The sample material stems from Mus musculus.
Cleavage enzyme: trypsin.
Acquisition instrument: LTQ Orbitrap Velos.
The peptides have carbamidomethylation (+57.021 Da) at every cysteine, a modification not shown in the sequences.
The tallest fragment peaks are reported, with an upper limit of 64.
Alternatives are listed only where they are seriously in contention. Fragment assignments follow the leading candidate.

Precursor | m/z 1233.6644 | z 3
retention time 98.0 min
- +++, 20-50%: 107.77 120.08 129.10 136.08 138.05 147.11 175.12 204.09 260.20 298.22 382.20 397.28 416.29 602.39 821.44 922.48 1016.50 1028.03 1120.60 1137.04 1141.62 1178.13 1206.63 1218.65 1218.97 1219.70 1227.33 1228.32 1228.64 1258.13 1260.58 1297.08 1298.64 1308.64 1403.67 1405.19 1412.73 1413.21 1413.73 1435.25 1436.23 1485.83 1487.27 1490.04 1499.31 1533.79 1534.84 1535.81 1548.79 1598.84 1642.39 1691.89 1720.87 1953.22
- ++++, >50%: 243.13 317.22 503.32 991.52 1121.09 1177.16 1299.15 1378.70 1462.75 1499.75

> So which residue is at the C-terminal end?
Lysine [K].

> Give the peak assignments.
y1 +K at 147.11; y2 +I at 260.20; y3 +G at 317.22; y4 +V at 416.29; y5 +S at 503.32; y6 +V at 602.39; y28^2+ at 1487.27; b3 +IAL at 298.22; b4 +V at 397.28; b11 at 1141.62; b15^2+ at 821.44; b17^2+ +TT at 922.48; b21^2+ at 1120.60; b22^2+ +L at 1177.16; b26^2+ at 1378.70; b27^2+ +I at 1435.25; b28^2+ +Q[+0.9840] at 1499.75; b30^2+ +VV at 1598.84; b32^2+ +SV at 1691.89; y1-H2O at 129.10; b21^2+ 13C at 1121.09

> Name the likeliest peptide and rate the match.
IALVITDGRSDTQRDTTPLSVLCGADIQ[+0.9840]VVSVGIK - 0.95